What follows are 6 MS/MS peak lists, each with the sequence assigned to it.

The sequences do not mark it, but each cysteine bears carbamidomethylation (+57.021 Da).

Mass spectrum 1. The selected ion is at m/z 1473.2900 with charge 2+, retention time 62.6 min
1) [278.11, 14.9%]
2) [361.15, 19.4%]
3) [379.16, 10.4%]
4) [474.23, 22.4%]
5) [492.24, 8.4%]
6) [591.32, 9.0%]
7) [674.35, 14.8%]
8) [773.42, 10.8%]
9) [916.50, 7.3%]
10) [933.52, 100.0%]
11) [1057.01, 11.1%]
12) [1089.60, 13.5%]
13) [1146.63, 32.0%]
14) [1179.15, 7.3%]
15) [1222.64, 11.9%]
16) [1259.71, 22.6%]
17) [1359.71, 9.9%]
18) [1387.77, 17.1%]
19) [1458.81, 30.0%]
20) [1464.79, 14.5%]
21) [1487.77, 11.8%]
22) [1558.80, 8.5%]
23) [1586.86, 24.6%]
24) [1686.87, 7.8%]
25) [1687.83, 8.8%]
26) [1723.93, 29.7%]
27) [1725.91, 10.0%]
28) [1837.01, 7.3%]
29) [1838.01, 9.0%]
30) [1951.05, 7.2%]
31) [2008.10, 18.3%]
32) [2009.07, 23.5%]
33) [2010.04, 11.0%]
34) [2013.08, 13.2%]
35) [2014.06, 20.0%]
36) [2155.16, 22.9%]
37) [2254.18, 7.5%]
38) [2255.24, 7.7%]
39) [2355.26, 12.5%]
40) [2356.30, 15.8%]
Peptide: NYTLVTVFGNLHQAQLGGVPGTYQLVR [confident]
Modified residues: none; Error: +3.2 ppm; Protein: Nuclear pore complex protein Nup93 (NUP93, Q8N1F7); Precursor neutral mass: 2944.565 Da
Annotation:
933.52 → y8
1089.60 → y10
1146.63 → y11
1259.71 → y12
1387.77 → y13
1458.81 → y14
1586.86 → y15
1723.93 → y16
1837.01 → y17
1951.05 → y18
2008.10 → y19
2155.16 → y20
2254.18 → y21
2355.26 → y22
278.11 → b2
379.16 → b3
492.24 → b4
591.32 → b5
1222.64 → b11
1359.71 → b12
1487.77 → b13
1558.80 → b14
1686.87 → b15
2013.08 → b19
916.50 → y8-17
361.15 → b3-18
474.23 → b4-18
674.35 → b6-18
773.42 → b7-18
1464.79 → precursor-17^2+
1838.01 → y17 13C

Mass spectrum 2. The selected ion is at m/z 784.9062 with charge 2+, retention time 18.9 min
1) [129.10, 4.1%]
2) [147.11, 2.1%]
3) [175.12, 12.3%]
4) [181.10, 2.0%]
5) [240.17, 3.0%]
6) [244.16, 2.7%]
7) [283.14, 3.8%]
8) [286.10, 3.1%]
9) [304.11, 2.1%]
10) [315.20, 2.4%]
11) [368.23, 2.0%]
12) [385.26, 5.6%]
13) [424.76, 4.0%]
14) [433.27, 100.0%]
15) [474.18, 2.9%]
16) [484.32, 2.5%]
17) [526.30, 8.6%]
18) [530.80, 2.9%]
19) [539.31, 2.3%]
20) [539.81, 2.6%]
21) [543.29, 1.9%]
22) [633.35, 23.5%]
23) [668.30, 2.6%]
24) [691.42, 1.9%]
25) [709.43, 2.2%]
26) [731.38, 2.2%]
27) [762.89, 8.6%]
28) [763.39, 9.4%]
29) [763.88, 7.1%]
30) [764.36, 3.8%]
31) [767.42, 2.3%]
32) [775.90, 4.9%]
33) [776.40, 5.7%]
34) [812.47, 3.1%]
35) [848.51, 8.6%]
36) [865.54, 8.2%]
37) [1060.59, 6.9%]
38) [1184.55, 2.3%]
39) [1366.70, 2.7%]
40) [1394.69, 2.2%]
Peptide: TSDSTPDPQRVPLR [fairly confident]
Modified residues: none; Error: +1.5 ppm; Protein: Nuclear pore complex protein Nup98-Nup96 (NUP98, P52948); Precursor neutral mass: 1567.798 Da
Annotation:
175.12 → y1
385.26 → y3
484.32 → y4
865.54 → y7
433.27 → y7^2+
539.31 → y9^2+
633.35 → y11^2+
304.11 → b3
1184.55 → b11
1394.69 → b13
368.23 → y3-17
848.51 → y7-17
424.76 → y7-17^2+
1060.59 → y9-17
530.80 → y9-17^2+
286.10 → b3-18
474.18 → b5-18
1366.70 → a13
775.90 → precursor-18^2+
776.40 → precursor-17^2+
691.42 → PQRVPL internal
539.81 → y9^2+ 13C

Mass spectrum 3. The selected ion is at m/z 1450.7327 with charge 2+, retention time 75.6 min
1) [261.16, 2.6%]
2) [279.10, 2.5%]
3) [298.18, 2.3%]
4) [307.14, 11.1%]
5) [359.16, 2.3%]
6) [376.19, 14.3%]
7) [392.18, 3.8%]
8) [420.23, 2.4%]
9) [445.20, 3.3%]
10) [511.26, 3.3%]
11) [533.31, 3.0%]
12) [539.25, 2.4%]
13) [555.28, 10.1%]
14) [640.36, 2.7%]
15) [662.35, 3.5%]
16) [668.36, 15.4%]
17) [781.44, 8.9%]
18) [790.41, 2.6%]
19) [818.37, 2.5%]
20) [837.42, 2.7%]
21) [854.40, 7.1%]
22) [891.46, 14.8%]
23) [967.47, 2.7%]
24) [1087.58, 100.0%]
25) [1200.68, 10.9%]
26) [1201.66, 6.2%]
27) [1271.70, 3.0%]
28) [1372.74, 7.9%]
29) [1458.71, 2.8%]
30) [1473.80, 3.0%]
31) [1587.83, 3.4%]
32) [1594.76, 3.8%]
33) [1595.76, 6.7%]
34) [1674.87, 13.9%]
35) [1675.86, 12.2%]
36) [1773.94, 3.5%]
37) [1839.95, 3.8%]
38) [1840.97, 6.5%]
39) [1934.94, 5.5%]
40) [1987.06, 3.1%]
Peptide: FLDYLSDLCVSNTTAIPVTQELICK [confident]
Modified residues: only the fixed ones; Error: +5.6 ppm; Protein: Inositol 1,4,5-trisphosphate-gated calcium channel ITPR2 (ITPR2, Q14571); Precursor neutral mass: 2899.451 Da
Annotation:
307.14 → y2
420.23 → y3
533.31 → y4
662.35 → y5
790.41 → y6
891.46 → y7
1087.58 → y9
1271.70 → y11
1372.74 → y12
1473.80 → y13
1587.83 → y14
1674.87 → y15
1773.94 → y16
261.16 → b2
376.19 → b3
539.25 → b4
854.40 → b7
967.47 → b8
511.26 → a4
279.10 → DY internal
298.18 → PVT internal
392.18 → LDY internal
555.28 → PVTQE internal
668.36 → PVTQEL internal

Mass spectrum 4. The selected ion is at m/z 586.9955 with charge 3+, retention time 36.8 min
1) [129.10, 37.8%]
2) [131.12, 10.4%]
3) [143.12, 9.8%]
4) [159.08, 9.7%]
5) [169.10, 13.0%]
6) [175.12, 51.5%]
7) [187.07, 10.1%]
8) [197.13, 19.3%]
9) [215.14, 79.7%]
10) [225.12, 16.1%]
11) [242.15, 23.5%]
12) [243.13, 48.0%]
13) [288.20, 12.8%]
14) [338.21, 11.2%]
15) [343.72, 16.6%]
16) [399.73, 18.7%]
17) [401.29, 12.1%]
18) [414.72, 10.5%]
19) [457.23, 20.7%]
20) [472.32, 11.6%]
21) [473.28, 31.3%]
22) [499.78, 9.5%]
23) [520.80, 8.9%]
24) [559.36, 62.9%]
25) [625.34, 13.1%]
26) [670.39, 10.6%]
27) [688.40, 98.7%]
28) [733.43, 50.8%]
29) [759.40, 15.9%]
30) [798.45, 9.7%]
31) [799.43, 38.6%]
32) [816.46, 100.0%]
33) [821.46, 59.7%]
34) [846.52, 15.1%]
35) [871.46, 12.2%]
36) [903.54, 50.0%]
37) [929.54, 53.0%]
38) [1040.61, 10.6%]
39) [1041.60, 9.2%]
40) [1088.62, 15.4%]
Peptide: KLFNESHGIFLGLQR [confident]
Modified residues: none; Error: +4.0 ppm; Protein: Nuclear pore complex protein Nup85 (NUP85, Q9BW27); Precursor neutral mass: 1757.965 Da
Annotation:
175.12 → y1
473.28 → y4
733.43 → y6
846.52 → y7
903.54 → y8
1040.61 → y9
520.80 → y9^2+
759.40 → y13^2+
457.23 → b8^2+

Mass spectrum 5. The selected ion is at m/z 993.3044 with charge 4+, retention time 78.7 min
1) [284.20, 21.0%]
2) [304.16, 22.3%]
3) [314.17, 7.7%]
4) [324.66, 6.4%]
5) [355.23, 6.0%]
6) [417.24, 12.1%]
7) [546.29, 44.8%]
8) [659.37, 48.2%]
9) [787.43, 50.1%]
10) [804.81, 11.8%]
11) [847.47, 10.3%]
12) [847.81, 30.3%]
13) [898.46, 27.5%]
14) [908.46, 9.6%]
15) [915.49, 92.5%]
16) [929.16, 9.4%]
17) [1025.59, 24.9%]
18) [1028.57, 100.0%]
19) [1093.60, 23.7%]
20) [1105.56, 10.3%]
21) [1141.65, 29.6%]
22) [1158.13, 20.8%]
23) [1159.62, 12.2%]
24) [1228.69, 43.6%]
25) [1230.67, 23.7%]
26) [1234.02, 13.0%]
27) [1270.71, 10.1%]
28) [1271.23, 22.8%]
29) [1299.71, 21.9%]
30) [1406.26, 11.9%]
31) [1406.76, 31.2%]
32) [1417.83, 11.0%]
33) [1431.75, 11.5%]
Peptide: LLGALCLQRPPVVSKPLTPLQEEMASLLQQIEIER [fairly confident]
Modified residues: only the fixed ones; Error: +2.3 ppm; Protein: Large ribosomal subunit protein mL46 (MRPL46, Q9H2W6); Precursor neutral mass: 3969.188 Da
Annotation:
304.16 → y2
417.24 → y3
546.29 → y4
659.37 → y5
787.43 → y6
915.49 → y7
1028.57 → y8
1141.65 → y9
1228.69 → y10
1299.71 → y11
284.20 → b3
355.23 → b4
1025.59 → b9
1417.83 → b13
1270.71 → b23^2+
847.47 → b23^3+
898.46 → y7-17
1406.26 → b26-18^2+
1406.76 → b26-17^2+

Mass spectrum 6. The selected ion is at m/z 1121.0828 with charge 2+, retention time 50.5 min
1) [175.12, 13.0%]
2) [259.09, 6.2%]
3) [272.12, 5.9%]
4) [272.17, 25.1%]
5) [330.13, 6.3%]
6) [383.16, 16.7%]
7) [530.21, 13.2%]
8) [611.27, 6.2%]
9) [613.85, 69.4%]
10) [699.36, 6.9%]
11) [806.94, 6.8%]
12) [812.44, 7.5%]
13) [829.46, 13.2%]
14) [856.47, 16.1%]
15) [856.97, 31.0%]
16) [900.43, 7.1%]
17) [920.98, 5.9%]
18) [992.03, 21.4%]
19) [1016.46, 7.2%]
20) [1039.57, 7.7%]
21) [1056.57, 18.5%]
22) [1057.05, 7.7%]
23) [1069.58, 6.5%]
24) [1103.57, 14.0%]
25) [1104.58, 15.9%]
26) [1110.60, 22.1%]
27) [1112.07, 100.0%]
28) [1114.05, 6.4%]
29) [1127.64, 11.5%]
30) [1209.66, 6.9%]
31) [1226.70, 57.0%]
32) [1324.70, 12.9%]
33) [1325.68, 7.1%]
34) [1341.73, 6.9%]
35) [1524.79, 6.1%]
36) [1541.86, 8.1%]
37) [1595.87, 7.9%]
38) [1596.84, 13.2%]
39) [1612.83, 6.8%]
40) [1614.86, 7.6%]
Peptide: EEAAEVASLDVANIISGSGRPR [confident]
Modified residues: none; Error: +5.1 ppm; Protein: HIRA-interacting protein 3 (HIRIP3, Q9BW71); Precursor neutral mass: 2240.151 Da
Annotation:
175.12 → y1
272.17 → y2
829.46 → y8
1127.64 → y11
1226.70 → y12
613.85 → y12^2+
1341.73 → y13
1541.86 → y15
806.94 → y16^2+
856.47 → y17^2+
920.98 → y18^2+
992.03 → y20^2+
1056.57 → y21^2+
259.09 → b2
330.13 → b3
530.21 → b5
900.43 → b9
1612.83 → b16
699.36 → y7-17
812.44 → y8-17
1039.57 → y10-17
1110.60 → y11-17
1209.66 → y12-17
1324.70 → y13-17
1524.79 → y15-17
1595.87 → y16-17
383.16 → b4-18
611.27 → b6-18
1112.07 → precursor-18^2+
272.12 → EAA internal
856.97 → y17^2+ 13C

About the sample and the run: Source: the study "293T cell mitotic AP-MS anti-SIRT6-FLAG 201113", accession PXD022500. Sample organism: Homo sapiens. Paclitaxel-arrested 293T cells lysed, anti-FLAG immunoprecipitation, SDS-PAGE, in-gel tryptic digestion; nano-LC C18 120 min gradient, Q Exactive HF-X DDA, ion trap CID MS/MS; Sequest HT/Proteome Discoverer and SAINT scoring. Sample conditions: strain: HEK293T; material: cells; treatment: paclitaxel (mitotic arrest); time: mitosis; medium: DMEM with 10% fetal bovine serum; extract: anti-FLAG immunoprecipitation, in-gel digest. Digested with trypsin. Fragmentation was done with HCD.